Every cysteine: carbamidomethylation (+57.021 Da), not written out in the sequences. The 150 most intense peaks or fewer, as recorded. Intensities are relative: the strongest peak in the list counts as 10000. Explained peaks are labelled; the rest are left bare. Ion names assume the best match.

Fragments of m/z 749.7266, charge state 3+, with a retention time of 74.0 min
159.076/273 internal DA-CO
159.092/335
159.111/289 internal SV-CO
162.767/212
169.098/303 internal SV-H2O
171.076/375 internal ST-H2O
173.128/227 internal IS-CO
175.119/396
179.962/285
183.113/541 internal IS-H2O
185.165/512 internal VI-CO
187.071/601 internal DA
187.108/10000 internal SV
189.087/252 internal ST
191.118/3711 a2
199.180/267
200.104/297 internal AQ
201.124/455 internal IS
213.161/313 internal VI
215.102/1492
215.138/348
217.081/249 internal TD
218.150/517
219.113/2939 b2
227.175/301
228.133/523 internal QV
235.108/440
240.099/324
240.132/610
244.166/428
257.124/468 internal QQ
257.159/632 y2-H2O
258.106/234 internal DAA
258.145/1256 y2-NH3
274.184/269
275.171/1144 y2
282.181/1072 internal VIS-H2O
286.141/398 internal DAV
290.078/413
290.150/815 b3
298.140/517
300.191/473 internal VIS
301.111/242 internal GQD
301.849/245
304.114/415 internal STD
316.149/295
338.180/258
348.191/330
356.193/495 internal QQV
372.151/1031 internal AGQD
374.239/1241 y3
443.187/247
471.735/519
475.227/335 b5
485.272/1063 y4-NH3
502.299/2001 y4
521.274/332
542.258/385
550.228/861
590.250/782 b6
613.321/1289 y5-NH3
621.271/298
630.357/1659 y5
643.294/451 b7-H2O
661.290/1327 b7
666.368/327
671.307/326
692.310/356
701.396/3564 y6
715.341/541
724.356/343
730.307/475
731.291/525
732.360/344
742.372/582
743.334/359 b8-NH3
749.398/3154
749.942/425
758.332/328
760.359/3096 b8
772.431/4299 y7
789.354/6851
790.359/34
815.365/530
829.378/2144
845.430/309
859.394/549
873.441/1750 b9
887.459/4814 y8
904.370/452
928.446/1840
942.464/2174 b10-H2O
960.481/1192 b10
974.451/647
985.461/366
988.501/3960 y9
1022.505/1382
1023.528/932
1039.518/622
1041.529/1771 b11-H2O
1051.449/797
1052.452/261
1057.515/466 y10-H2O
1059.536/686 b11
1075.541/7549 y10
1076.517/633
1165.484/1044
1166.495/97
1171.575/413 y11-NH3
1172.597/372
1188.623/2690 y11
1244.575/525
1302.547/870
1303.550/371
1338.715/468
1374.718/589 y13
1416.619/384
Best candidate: AFAGQDAVISVISTDAAQQVQK, 99%
Modifications: none; Chemical formula: C97H159N27O34; Error: +1.6 ppm; Matched intensity: 66%; Bond coverage: 18 of 21; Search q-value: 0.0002; Protein's organism: Sordaria macrospora; Measured neutral mass: 2246.158 Da; Termini: one end was not made by the enzyme; Order not fixed by the main ion series: A1-F2, G4-Q5, Q21-K22

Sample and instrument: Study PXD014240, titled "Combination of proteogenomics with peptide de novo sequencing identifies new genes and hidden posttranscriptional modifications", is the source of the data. The sample is from Sordaria macrospora. The peptides come from proteins digested with trypsin.